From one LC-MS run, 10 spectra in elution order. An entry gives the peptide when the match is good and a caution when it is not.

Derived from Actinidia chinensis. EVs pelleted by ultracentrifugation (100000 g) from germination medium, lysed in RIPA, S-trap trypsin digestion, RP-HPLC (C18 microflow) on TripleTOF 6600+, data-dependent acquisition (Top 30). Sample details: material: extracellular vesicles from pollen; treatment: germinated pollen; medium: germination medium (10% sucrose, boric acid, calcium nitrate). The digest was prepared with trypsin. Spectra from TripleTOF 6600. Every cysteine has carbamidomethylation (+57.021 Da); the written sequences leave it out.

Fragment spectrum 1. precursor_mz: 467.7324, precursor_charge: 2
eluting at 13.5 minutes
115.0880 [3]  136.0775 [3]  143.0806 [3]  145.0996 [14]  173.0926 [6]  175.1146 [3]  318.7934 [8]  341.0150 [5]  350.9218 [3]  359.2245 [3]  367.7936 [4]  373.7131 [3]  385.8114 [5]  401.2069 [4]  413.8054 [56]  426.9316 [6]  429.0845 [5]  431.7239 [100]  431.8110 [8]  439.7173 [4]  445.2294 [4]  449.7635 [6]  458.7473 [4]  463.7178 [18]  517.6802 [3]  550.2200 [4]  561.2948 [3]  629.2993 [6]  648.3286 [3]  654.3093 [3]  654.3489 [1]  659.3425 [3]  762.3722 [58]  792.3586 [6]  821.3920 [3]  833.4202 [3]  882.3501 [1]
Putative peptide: TAGGSDSALR
Match confidence: favoured
Matched peaks:
115.0880 [3][?]  136.0775 [3][?]  143.0806 [3][?]  145.0996 [14][a(2)]  173.0926 [6][b(2)]  175.1146 [3][?]  318.7934 [8][?]  341.0150 [5][?]  350.9218 [3][?]  359.2245 [3][?]  367.7936 [4][?]  373.7131 [3][?]  385.8114 [5][?]  401.2069 [4][?]  413.8054 [56][?]  426.9316 [6][?]  429.0845 [5][?]  431.7239 [100][?]  431.8110 [8][?]  439.7173 [4][?]  445.2294 [4][?]  449.7635 [6][?]  458.7473 [4][?]  463.7178 [18][?]  517.6802 [3][?]  550.2200 [4][?]  561.2948 [3][y(5)]  629.2993 [6][?]  648.3286 [3][y(6)]  654.3093 [3][?]  654.3489 [1][?]  659.3425 [3][?]  762.3722 [58][y(8)]  792.3586 [6][?]  821.3920 [3][?]  833.4202 [3][y(9)]  882.3501 [1][?]

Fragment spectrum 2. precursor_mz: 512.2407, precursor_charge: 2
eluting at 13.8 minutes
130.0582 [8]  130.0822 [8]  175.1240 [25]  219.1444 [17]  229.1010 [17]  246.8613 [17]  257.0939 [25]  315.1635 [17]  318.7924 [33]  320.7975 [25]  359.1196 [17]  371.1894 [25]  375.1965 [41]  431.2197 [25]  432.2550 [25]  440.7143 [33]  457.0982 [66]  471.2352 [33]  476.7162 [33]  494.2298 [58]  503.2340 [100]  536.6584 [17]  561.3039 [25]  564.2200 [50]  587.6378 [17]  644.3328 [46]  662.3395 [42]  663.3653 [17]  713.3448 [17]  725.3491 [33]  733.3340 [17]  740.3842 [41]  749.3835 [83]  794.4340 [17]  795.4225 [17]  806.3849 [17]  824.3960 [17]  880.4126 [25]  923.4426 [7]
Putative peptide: (+42.01)-TMSTEKER
Match confidence: probable
Error: -3.3 ppm
Matched peaks:
130.0582 [8][?]  130.0822 [8][?]  175.1240 [25][?]  219.1444 [17][?]  229.1010 [17][?]  246.8613 [17][?]  257.0939 [25][b(2)-18]  315.1635 [17][?]  318.7924 [33][?]  320.7975 [25][?]  359.1196 [17][?]  371.1894 [25][?]  375.1965 [41][y(6)^2+]  431.2197 [25][?]  432.2550 [25][y(3)]  440.7143 [33][y(7)^2+]  457.0982 [66][?]  471.2352 [33][?]  476.7162 [33][?]  494.2298 [58][?]  503.2340 [100][parent-18^2+]  536.6584 [17][?]  561.3039 [25][y(4)]  564.2200 [50][?]  587.6378 [17][?]  644.3328 [46][y(5)-18]  662.3395 [42][y(5)]  663.3653 [17][?]  713.3448 [17][?]  725.3491 [33][?]  733.3340 [17][?]  740.3842 [41][?]  749.3835 [83][y(6)]  794.4340 [17][?]  795.4225 [17][?]  806.3849 [17][?]  824.3960 [17][?]  880.4126 [25][y(7)]  923.4426 [7][?]

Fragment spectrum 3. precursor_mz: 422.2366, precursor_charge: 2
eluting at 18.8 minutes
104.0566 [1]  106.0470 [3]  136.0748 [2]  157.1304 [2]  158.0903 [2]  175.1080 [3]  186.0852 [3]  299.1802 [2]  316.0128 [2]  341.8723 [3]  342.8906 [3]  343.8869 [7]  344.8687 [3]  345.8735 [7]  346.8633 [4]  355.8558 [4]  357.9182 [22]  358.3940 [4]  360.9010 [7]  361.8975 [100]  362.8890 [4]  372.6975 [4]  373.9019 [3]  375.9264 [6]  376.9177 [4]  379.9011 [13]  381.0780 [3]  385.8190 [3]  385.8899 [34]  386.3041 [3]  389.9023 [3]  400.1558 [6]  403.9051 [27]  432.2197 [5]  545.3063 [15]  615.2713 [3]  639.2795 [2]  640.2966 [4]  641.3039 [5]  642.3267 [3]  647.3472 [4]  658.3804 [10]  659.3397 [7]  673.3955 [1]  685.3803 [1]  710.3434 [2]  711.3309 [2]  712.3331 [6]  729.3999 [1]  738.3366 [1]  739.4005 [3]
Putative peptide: NAILEQR
Match confidence: uncertain
Matched peaks:
104.0566 [1][?]  106.0470 [3][?]  136.0748 [2][?]  157.1304 [2][?]  158.0903 [2][a(2)]  175.1080 [3][?]  186.0852 [3][b(2)]  299.1802 [2][?]  316.0128 [2][?]  341.8723 [3][?]  342.8906 [3][?]  343.8869 [7][?]  344.8687 [3][?]  345.8735 [7][?]  346.8633 [4][?]  355.8558 [4][?]  357.9182 [22][?]  358.3940 [4][?]  360.9010 [7][?]  361.8975 [100][?]  362.8890 [4][?]  372.6975 [4][?]  373.9019 [3][?]  375.9264 [6][?]  376.9177 [4][?]  379.9011 [13][?]  381.0780 [3][?]  385.8190 [3][?]  385.8899 [34][?]  386.3041 [3][?]  389.9023 [3][?]  400.1558 [6][?]  403.9051 [27][?]  432.2197 [5][y(3)]  545.3063 [15][y(4)]  615.2713 [3][?]  639.2795 [2][?]  640.2966 [4][?]  641.3039 [5][?]  642.3267 [3][?]  647.3472 [4][?]  658.3804 [10][y(5)]  659.3397 [7][?]  673.3955 [1][?]  685.3803 [1][?]  710.3434 [2][?]  711.3309 [2][?]  712.3331 [6][?]  729.3999 [1][?]  738.3366 [1][?]  739.4005 [3][?]

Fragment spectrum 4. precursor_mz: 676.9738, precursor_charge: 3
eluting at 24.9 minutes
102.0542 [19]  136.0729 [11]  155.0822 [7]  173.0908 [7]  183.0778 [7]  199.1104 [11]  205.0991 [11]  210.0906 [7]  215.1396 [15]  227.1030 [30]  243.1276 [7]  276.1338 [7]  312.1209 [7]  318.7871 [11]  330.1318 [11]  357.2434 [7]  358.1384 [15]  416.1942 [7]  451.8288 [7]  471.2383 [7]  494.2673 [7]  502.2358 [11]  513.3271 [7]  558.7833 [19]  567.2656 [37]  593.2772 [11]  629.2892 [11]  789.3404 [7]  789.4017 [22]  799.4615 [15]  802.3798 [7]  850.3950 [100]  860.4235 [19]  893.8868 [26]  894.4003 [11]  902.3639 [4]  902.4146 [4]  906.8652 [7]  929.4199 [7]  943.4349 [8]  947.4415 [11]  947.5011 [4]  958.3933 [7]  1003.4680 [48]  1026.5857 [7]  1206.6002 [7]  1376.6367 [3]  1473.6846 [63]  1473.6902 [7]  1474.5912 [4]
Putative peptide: EAEPEPMEIPDEERETK
Match confidence: probable
Error: +0.1 ppm
Matched peaks:
102.0542 [19][a(1)]  136.0729 [11][?]  155.0822 [7][?]  173.0908 [7][a(2)]  183.0778 [7][b(2)-18]  199.1104 [11][?]  205.0991 [11][?]  210.0906 [7][?]  215.1396 [15][?]  227.1030 [30][?]  243.1276 [7][?]  276.1338 [7][?]  312.1209 [7][b(3)-18]  318.7871 [11][?]  330.1318 [11][b(3)]  357.2434 [7][?]  358.1384 [15][?]  416.1942 [7][?]  451.8288 [7][?]  471.2383 [7][?]  494.2673 [7][?]  502.2358 [11][y(8)^2+]  513.3271 [7][?]  558.7833 [19][y(9)^2+]  567.2656 [37][y(14)^3+]  593.2772 [11][?]  629.2892 [11][?]  789.3404 [7][?]  789.4017 [22][?]  799.4615 [15][?]  802.3798 [7][?]  850.3950 [100][y(14)^2+]  860.4235 [19][?]  893.8868 [26][?]  894.4003 [11][?]  902.3639 [4][?]  902.4146 [4][?]  906.8652 [7][?]  929.4199 [7][?]  943.4349 [8][?]  947.4415 [11][?]  947.5011 [4][?]  958.3933 [7][?]  1003.4680 [48][y(8)]  1026.5857 [7][?]  1206.6002 [7][?]  1376.6367 [3][y(11)]  1473.6846 [63][?]  1473.6902 [7][y(12)]  1474.5912 [4][?]

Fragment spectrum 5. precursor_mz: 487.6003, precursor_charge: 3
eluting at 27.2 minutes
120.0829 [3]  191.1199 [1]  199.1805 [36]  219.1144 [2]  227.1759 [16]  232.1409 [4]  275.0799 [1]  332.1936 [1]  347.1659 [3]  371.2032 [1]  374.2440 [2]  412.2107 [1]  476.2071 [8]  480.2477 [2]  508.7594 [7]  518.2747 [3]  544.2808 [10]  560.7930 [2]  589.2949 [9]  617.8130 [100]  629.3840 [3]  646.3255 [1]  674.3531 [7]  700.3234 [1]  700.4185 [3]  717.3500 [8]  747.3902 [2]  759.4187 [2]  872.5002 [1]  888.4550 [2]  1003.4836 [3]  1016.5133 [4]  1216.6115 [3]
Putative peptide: VAAFLADIAAANASR
Match confidence: uncertain
Matched peaks:
120.0829 [3][F immonium]  191.1199 [1][?]  199.1805 [36][?]  219.1144 [2][?]  227.1759 [16][?]  232.1409 [4][?]  275.0799 [1][?]  332.1936 [1][?]  347.1659 [3][?]  371.2032 [1][b(4)-18]  374.2440 [2][?]  412.2107 [1][?]  476.2071 [8][?]  480.2477 [2][y(10)^2+]  508.7594 [7][?]  518.2747 [3][y(5)]  544.2808 [10][?]  560.7930 [2][?]  589.2949 [9][y(6)]  617.8130 [100][?]  629.3840 [3][?]  646.3255 [1][?]  674.3531 [7][?]  700.3234 [1][?]  700.4185 [3][?]  717.3500 [8][?]  747.3902 [2][?]  759.4187 [2][?]  872.5002 [1][b(9)]  888.4550 [2][y(9)]  1003.4836 [3][?]  1016.5133 [4][?]  1216.6115 [3][?]

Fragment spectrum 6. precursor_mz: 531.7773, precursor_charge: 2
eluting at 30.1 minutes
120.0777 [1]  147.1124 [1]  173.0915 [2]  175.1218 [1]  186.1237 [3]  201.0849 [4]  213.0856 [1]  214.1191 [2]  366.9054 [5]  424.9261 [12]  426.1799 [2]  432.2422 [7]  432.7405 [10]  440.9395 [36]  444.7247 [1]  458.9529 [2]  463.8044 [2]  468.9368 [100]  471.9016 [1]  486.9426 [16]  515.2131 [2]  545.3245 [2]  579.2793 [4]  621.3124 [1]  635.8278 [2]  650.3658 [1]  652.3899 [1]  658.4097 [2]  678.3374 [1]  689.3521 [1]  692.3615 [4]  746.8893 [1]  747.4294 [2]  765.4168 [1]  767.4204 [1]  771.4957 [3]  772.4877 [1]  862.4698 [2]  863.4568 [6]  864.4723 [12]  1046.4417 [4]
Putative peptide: none found

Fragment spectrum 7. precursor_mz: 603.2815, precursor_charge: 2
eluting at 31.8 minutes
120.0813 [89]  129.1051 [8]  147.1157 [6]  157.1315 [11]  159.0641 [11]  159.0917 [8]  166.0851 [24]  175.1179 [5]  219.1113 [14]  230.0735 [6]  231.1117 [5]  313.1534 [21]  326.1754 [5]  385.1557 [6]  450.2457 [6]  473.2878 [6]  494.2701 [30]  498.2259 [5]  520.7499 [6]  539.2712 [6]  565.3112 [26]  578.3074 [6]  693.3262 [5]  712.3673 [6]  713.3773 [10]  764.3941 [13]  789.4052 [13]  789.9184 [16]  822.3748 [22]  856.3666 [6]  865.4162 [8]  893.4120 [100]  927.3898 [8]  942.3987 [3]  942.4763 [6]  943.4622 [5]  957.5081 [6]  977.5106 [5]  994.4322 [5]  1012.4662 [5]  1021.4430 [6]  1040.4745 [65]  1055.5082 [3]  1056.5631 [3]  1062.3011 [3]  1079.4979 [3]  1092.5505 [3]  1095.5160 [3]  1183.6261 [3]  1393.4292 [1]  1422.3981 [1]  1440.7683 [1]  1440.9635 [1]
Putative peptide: unidentified

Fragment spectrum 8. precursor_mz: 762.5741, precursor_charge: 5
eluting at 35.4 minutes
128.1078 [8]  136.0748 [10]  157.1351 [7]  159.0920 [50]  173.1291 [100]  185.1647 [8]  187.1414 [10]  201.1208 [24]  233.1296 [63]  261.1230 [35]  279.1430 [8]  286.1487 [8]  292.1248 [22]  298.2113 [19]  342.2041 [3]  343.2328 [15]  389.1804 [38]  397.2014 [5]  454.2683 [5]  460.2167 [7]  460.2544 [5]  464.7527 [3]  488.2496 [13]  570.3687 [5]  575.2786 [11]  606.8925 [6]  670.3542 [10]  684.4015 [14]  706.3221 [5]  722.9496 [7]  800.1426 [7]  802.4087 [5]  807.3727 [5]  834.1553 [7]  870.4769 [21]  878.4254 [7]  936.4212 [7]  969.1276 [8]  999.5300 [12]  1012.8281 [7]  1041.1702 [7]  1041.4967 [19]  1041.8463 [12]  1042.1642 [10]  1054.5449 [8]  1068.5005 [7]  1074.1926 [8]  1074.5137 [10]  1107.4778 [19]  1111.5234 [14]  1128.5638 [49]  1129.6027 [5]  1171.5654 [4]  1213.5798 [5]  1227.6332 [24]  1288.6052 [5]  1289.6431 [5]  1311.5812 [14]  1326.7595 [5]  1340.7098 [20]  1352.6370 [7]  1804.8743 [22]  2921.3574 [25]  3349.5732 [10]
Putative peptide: unknown
Some peaks fit a peptide that may have been co-isolated: AILVEEWNVQPVK, charge 2, m/z 762.92; its peaks: b(3) 298.2113, y(3) 343.2328, y(6) 684.4015, y(8) 999.5300, y(9) 1128.5638, y(10) 1227.6332

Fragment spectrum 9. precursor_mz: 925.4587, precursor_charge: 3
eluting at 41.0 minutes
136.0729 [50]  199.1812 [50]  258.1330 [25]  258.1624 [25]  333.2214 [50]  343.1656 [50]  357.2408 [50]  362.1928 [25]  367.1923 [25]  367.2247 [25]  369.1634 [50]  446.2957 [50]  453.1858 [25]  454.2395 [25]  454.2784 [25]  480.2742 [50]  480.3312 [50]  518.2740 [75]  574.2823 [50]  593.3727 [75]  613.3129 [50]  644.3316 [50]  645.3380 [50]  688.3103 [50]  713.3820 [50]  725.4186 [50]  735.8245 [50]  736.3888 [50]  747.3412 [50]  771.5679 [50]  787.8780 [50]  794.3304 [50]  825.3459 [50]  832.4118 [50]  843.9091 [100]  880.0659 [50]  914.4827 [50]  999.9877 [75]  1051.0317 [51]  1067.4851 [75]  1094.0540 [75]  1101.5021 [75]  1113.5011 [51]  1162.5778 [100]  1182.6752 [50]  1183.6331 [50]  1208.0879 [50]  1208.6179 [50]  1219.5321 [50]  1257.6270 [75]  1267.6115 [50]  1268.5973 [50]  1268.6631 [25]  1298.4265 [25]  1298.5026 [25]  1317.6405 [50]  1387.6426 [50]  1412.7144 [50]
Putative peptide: YPVWVMNVVPANSDHDTLGVIYER
Match confidence: probable
Error: +0.3 ppm
Matched peaks:
136.0729 [50][Y immonium]  199.1812 [50][?]  258.1330 [25][?]  258.1624 [25][?]  333.2214 [50][?]  343.1656 [50][?]  357.2408 [50][?]  362.1928 [25][?]  367.1923 [25][?]  367.2247 [25][?]  369.1634 [50][?]  446.2957 [50][?]  453.1858 [25][?]  454.2395 [25][?]  454.2784 [25][?]  480.2742 [50][?]  480.3312 [50][?]  518.2740 [75][?]  574.2823 [50][?]  593.3727 [75][?]  613.3129 [50][?]  644.3316 [50][?]  645.3380 [50][b(5)]  688.3103 [50][?]  713.3820 [50][?]  725.4186 [50][?]  735.8245 [50][?]  736.3888 [50][y(6)]  747.3412 [50][?]  771.5679 [50][?]  787.8780 [50][?]  794.3304 [50][?]  825.3459 [50][?]  832.4118 [50][?]  843.9091 [100][y(15)^2+]  880.0659 [50][?]  914.4827 [50][?]  999.9877 [75][y(18)^2+]  1051.0317 [51][?]  1067.4851 [75][?]  1094.0540 [75][?]  1101.5021 [75][?]  1113.5011 [51][?]  1162.5778 [100][?]  1182.6752 [50][?]  1183.6331 [50][?]  1208.0879 [50][y(21)^2+]  1208.6179 [50][?]  1219.5321 [50][?]  1257.6270 [75][y(22)^2+]  1267.6115 [50][?]  1268.5973 [50][?]  1268.6631 [25][?]  1298.4265 [25][?]  1298.5026 [25][?]  1317.6405 [50][y(11)]  1387.6426 [50][y(12)-17]  1412.7144 [50][?]

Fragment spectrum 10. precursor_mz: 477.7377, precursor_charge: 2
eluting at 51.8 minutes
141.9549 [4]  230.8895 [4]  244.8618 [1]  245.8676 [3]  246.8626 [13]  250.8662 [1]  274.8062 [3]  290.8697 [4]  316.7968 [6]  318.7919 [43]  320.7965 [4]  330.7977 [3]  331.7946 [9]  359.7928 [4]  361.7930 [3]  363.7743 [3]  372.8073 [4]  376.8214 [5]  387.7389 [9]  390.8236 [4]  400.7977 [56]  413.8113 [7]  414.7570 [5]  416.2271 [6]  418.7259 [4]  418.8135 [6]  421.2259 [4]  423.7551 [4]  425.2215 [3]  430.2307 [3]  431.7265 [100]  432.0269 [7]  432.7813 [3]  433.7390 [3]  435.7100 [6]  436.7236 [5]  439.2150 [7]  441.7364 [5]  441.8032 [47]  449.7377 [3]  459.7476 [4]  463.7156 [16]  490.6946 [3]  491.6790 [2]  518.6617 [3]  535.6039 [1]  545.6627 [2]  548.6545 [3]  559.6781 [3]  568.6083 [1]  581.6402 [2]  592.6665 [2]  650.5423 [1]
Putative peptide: none found